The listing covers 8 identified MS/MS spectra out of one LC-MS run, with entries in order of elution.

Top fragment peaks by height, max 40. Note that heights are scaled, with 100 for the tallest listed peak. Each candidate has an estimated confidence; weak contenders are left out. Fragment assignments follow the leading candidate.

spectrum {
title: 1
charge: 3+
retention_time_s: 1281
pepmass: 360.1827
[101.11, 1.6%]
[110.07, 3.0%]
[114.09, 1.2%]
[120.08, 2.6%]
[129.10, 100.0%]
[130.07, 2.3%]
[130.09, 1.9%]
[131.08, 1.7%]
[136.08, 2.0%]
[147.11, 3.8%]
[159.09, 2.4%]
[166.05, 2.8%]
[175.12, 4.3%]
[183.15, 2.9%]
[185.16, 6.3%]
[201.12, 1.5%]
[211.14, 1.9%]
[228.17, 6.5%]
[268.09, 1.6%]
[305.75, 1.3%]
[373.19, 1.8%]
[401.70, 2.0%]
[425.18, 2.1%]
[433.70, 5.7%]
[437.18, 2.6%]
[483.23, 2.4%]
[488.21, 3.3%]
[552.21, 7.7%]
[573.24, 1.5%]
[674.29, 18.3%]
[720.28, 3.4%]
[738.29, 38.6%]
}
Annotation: imm(K) = 101.11, imm(W) = 159.09, y1 = 166.05, a2 = 185.16, y4-NH3 2+ = 268.09, y3-CH4SO = 373.19, y6-CH4SO 2+ = 401.70, y6-NH3 2+ = 425.18, y6 2+ = 433.70, y3 = 437.18, y7 2+ = 483.23, y4-CH4SO = 488.21, y4 = 552.21, int WDRD = 573.24, y5-CH4SO = 674.29, y5-H2O = 720.28, y5 = 738.29
Interpretation: IVKWDRDM(+15.99)
Probability correct: 0.99

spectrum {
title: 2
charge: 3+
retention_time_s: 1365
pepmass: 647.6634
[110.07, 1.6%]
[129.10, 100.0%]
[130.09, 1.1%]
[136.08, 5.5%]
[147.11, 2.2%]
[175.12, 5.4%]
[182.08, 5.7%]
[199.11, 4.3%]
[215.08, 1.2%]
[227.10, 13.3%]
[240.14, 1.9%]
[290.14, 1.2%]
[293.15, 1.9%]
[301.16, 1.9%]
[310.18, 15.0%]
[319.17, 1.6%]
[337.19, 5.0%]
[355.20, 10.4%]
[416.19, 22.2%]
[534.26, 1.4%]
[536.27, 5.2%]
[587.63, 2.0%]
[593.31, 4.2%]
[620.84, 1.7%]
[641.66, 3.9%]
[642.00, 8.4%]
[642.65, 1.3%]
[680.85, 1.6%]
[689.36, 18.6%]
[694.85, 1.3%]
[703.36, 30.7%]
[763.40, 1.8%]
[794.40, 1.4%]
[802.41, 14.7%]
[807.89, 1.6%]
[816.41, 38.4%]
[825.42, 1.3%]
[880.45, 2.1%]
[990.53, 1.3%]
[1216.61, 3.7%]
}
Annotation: imm(H) = 110.07, imm(Y) = 136.08, y1 = 182.08, int PE-CO = 199.11, int PE = 227.10, y2-NH3 = 293.15, b3 = 301.16, y2 = 310.18, int PEK-H2O = 337.19, int PEK = 355.20, b4 = 416.19, b9 2+ = 534.26, y4 = 536.27, parent-H2O 3+ = 641.66, b13-NH3 2+ = 694.85, b13 2+ = 703.36, y13 2+ = 763.40, b15-NH3 2+ = 807.89, b15 2+ = 816.41, b16 2+ = 880.45
Interpretation: SGRDPNHFRPAGLPEKY
Probability correct: 0.90

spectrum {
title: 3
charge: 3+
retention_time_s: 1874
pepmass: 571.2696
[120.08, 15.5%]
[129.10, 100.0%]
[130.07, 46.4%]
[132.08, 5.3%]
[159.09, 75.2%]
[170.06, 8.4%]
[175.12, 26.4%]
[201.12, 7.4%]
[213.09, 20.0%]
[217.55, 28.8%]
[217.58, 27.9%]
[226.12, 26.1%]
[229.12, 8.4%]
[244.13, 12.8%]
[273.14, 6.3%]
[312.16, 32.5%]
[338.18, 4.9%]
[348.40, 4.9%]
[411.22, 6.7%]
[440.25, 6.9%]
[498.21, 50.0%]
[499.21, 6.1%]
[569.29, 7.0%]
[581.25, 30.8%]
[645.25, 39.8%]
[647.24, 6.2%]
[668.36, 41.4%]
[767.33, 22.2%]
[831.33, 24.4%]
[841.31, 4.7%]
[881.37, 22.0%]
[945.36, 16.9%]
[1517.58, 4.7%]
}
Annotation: imm(W) = 159.09, y1 = 175.12, a2 = 201.12, int PD = 213.09, b2 = 229.12, int DK = 244.13, int PDV = 312.16, y2 = 338.18, int PDVV = 411.22, int KPDV = 440.25, y3 = 498.21, b5 = 569.29, y4-CH4SO = 581.25, y4 = 645.25, b6 = 668.36, y5 = 831.33
Interpretation: LDKPDVVNWM(+15.99)C(+57.02)YR
Probability correct: 0.99

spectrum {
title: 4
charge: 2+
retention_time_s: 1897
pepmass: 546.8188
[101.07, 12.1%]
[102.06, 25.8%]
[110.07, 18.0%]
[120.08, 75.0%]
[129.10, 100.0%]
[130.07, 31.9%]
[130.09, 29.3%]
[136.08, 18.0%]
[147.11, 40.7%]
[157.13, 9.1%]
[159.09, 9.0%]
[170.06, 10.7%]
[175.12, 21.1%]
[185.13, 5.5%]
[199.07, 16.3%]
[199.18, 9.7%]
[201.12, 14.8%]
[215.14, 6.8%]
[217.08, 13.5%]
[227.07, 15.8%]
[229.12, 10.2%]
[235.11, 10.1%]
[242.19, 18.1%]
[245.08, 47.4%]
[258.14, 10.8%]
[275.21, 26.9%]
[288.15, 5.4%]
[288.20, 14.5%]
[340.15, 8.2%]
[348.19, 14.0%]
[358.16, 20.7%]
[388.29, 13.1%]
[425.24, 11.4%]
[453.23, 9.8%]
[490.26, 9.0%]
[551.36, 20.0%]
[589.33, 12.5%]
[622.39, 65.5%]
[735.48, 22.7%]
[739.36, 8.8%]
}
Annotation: a1 = 102.06, y1-H2O = 129.10, y1-NH3 = 130.09, imm(Y) = 136.08, y1 = 147.11, int IA-CO = 157.13, int IA = 185.13, int DL-CO = 201.12, a2 = 217.08, b2-H2O = 227.07, int DL = 229.12, int AY = 235.11, int LK = 242.19, b2 = 245.08, y2 = 275.21, b3-H2O = 340.15, int IAY = 348.19, b3 = 358.16, y3 = 388.29, b4-H2O = 453.23, y4 = 551.36, y5 = 622.39, y6 = 735.48
Interpretation: EDLIAYLKK
Probability correct: 0.99

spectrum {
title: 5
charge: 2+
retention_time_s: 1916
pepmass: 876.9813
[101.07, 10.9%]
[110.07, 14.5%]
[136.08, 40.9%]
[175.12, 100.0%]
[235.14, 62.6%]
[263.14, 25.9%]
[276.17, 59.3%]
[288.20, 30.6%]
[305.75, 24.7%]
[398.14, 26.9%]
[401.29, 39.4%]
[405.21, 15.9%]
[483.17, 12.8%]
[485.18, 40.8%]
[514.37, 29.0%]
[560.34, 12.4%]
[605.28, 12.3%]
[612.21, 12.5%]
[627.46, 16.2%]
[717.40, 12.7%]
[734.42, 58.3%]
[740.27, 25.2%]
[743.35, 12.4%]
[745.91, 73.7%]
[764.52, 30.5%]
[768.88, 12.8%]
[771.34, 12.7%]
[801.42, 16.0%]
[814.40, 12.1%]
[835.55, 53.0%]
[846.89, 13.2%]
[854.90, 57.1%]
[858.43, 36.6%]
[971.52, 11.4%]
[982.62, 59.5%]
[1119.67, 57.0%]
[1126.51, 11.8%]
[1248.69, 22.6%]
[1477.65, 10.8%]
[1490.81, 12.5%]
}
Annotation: imm(Q) = 101.07, imm(H) = 110.07, imm(Y) = 136.08, y1 = 175.12, a2 = 235.14, b2 = 263.14, y2 = 288.20, y3 = 401.29, y4 = 514.37, y9 2+ = 560.34, y5 = 627.46, y12 2+ = 717.40, a7 = 743.35, y13 2+ = 745.91, y6 = 764.52, b7 = 771.34, y7 = 835.55, y8 = 982.62, y9 = 1119.67, b10 = 1126.51, y13 = 1490.81
Interpretation: YVGGQEHFAHLLILR
Probability correct: 0.99

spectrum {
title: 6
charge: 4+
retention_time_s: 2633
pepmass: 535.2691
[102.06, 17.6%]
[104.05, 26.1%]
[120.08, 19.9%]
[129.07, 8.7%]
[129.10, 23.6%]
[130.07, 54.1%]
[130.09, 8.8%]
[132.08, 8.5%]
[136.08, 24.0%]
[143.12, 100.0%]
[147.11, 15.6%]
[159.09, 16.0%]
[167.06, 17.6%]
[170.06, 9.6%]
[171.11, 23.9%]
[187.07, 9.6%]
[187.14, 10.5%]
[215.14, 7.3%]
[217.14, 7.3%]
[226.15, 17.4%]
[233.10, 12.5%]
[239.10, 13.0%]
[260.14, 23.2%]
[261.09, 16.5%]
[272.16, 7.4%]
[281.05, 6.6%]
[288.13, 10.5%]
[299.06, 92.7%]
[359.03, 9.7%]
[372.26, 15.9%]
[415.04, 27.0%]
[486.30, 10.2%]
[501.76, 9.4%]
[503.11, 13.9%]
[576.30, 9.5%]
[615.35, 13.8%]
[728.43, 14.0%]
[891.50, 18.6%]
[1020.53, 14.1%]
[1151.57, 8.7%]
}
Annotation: imm(E) = 102.06, imm(M) = 104.05, y1-H2O = 129.10, y1-NH3 = 130.09, imm(Y) = 136.08, a2 = 143.12, y1 = 147.11, imm(W) = 159.09, b2 = 171.11, int GE = 187.07, int IT-CO = 187.14, int IT = 215.14, int PK = 226.15, int ME-CO = 233.10, int TW-CO = 260.14, int ME = 261.09, b3 = 272.16, int TW = 288.13, y3 = 372.26, y4 = 486.30, y8-H2O 2+ = 501.76, y9 2+ = 576.30, y5 = 615.35, y6 = 728.43, y7 = 891.50, y8 = 1020.53, y9 = 1151.57
Interpretation: GITWGEETLMEYLENPKK
Probability correct: 0.99

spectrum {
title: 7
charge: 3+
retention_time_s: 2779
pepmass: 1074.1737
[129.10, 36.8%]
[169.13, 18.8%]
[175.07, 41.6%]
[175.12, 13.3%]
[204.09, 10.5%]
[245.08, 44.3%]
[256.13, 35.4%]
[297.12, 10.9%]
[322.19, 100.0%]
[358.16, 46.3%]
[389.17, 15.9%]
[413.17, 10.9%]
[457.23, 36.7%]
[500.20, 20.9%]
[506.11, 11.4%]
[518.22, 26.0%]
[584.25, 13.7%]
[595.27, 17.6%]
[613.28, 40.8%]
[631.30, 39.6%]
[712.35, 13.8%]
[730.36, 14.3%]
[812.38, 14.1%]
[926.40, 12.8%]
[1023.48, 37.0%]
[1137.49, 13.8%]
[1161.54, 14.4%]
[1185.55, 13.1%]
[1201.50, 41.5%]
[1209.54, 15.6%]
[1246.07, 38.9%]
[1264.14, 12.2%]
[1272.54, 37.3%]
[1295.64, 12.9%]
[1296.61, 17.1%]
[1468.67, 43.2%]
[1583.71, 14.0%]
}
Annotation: b2 = 175.07, y1 = 175.12, int DE = 245.08, b3-H2O = 256.13, y2 = 322.19, int DEL = 358.16, b4 = 389.17, int VDEL = 457.23, b5-H2O = 500.20, b5 = 518.22, y4 = 584.25, b6-H2O = 613.28, b6 = 631.30, b7-H2O = 712.35, b7 = 730.36, y7 = 926.40, y10 = 1201.50, y22 2+ = 1246.07, y11 = 1272.54, y13 = 1468.67, y14 = 1583.71
Interpretation: SSVDELVGIDYSLMKDPVASTSNLDM(+15.99)DFR
Probability correct: 0.90

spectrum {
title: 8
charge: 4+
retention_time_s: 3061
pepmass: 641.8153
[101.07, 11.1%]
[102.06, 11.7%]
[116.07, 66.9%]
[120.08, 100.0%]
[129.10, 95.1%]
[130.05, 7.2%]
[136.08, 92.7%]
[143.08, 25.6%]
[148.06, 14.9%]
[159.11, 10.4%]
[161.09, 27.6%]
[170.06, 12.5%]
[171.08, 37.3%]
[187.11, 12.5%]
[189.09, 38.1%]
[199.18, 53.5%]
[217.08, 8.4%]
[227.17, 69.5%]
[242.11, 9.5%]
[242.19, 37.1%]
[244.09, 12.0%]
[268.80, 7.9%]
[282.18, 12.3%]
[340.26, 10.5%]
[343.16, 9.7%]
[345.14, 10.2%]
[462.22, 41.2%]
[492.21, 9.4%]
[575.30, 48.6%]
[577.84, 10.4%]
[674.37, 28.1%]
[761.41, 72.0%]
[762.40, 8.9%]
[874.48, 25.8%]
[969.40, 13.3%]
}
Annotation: imm(Q) = 101.07, imm(E) = 102.06, imm(F) = 120.08, y1-H2O = 130.05, imm(Y) = 136.08, int AA = 143.08, y1 = 148.06, int SV-CO = 159.11, a2 = 161.09, b2-H2O = 171.08, int SV = 187.11, b2 = 189.09, int TD = 217.08, b3-H2O = 242.11, int LK = 242.19, int DQ = 244.09, int DQV = 343.16, int TDQ = 345.14, y4 = 462.22, int FTDQ = 492.21, y5 = 575.30, y6 = 674.37, y7 = 761.41, y8 = 874.48, b10-H2O = 969.40
Interpretation: STAAM(+15.99)STYTGIFTDQVLSVLKGEE
Probability correct: 0.90

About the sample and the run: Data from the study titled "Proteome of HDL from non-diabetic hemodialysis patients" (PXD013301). The analysed material came from Homo sapiens. The study characterises the protein composition of HDL particles isolated from plasma of non-diabetic hemodialysis patients and compares it with HDL from healthy potential kidney donors. Label-free quantification identifies HDL proteins that are more or less abundant in hemodialysis patients. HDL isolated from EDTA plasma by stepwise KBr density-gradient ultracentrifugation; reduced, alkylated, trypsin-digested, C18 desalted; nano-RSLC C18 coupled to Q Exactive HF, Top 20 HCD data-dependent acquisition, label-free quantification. Sample details: material: HDL from plasma; clinical group: healthy control (potential kidney donor). The proteins were cleaved with trypsin.